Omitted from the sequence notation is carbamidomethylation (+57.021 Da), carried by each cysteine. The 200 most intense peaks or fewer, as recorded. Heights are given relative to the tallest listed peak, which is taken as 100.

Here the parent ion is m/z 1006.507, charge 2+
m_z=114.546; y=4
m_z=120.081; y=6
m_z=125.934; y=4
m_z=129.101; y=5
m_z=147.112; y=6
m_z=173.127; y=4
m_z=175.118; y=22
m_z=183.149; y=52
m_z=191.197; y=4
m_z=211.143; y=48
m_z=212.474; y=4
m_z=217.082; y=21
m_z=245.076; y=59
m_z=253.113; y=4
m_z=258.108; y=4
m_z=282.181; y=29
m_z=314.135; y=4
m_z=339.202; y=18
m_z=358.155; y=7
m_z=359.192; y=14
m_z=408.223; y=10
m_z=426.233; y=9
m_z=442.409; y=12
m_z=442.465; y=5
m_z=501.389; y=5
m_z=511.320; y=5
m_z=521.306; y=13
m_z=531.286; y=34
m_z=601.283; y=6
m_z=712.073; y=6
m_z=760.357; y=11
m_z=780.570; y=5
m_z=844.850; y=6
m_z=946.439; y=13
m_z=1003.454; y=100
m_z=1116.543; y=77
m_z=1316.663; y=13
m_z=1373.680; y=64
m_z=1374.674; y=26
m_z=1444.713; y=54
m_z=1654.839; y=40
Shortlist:
1) DEIPLAGSIIGWNDQVER (0.99)
Matched intensity: 84% | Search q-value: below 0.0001 | Source protein: Extracellular solute-binding protein (HMPREF9195_01129, A0AA87NQK7) | Protein positions: 220-237
Identified fragments: 1003.454 is y8+ | 1116.543 is y9+ | 1373.680 is y12+ | 245.076 is b2+ | 1444.713 is y13+ | 183.149 is int(IP-CO) | 211.143 is int(IP) | 1654.839 is y15+ | 531.286 is y4+ | 282.181 is int(PLA) | 1374.674 is y12+ M+1 | 175.118 is y1+ | 217.082 is a2+ | 339.202 is int(PLAG) | 1316.663 is y11+ | 946.439 is y7+ | 760.357 is y6+ | 426.233 is int(PLAGS) | 358.155 is b3+

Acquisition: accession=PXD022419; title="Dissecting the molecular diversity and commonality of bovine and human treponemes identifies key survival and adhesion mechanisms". The protease here was trypsin. Instrument = Q Exactive.